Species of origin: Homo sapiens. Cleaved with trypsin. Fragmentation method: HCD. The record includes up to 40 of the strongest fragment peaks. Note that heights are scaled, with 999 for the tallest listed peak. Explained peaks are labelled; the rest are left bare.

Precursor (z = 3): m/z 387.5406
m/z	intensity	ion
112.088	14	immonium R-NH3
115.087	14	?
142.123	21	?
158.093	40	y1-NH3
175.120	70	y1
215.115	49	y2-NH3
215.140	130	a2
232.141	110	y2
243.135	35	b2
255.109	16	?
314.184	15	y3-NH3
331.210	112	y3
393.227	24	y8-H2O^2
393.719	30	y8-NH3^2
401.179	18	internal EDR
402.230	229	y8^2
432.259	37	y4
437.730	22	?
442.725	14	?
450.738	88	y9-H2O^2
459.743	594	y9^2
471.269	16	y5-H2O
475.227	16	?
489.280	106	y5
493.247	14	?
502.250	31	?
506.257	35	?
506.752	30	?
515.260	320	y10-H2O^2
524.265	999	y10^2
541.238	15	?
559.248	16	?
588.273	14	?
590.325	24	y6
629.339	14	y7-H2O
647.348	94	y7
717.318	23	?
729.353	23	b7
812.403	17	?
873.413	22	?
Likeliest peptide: LEDRGTGTVGR
How sure: very strong
Other contenders: none found
Modifications: none; Intensity explained: 91%; Backbone bonds with an ion: 10 of 10; Protein: Opioid growth factor receptor (OGFR, Q9NZT2); Location: 182-192; Organism: Homo sapiens; Neutral mass: 1159.600 Da